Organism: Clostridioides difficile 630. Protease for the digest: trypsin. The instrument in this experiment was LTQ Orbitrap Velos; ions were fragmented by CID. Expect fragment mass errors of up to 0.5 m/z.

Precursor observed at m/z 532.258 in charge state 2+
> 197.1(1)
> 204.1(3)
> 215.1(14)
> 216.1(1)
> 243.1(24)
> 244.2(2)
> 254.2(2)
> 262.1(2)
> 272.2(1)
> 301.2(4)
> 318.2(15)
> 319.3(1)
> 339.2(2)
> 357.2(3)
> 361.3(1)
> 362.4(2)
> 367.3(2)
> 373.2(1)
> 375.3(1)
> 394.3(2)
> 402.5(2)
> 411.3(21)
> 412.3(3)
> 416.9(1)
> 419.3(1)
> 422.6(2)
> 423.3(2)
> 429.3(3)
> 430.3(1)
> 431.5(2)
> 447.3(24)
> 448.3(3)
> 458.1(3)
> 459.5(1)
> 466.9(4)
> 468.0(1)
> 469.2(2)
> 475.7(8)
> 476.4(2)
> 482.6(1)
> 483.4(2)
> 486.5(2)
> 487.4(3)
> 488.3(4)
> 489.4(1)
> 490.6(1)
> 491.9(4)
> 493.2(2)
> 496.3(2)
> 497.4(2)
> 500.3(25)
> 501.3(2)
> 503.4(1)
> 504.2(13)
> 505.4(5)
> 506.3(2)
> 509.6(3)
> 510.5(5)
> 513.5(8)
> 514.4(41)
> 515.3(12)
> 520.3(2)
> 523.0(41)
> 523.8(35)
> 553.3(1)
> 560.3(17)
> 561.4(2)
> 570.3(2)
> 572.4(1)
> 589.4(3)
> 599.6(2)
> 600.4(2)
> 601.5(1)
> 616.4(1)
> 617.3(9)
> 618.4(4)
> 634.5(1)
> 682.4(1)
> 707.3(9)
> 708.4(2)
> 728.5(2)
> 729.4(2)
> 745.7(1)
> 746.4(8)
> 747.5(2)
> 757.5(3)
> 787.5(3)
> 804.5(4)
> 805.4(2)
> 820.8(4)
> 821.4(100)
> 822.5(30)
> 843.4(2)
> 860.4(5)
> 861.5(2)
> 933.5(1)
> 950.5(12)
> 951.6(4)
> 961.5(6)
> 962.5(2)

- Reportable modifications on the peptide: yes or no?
  Yes, record oxidation on M4.

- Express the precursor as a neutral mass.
  (m/z − 1.00728) × 2 = 1062.501 Da.

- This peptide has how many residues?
  9 residues.

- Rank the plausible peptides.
  - IENM(ox)IENGK, 99%

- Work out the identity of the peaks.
  y2 at 204.1, a2 or y4-H2O++ at 215.1, b2 at 243.1, y3-NH3 at 301.2, y3 at 318.2, b3 at 357.2, y7++ at 411.3, y4-H2O at 429.3, y4 at 447.3, y4 M+1 at 448.3, y8++ at 475.7, b4 at 504.2, b4 M+1 at 505.4, parent-H2O++ at 523.0, y5 at 560.3, y5 M+1 at 561.4, a5 at 589.4, b5 at 617.3, b5 M+1 at 618.4, y6 at 707.3, y6 M+1 at 708.4, b6-NH3 at 729.4, b6 at 746.4, b6 M+1 at 747.5, y7 at 821.4, y7 M+1 at 822.5, b7-NH3 at 843.4, b7 at 860.4, b7 M+1 at 861.5, y8 at 950.5, y8 M+1 at 951.6

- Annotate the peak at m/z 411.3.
  The signal at m/z 411.3 is annotated y7++: the last 7 residues (NMIENGK), charge 2+.

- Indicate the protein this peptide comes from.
  Glycosyltransferase (CD630_02400, Q18CX6), residues 639 to 647.

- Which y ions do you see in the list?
  y2, y3, y4, y5, y6, y7 and y8.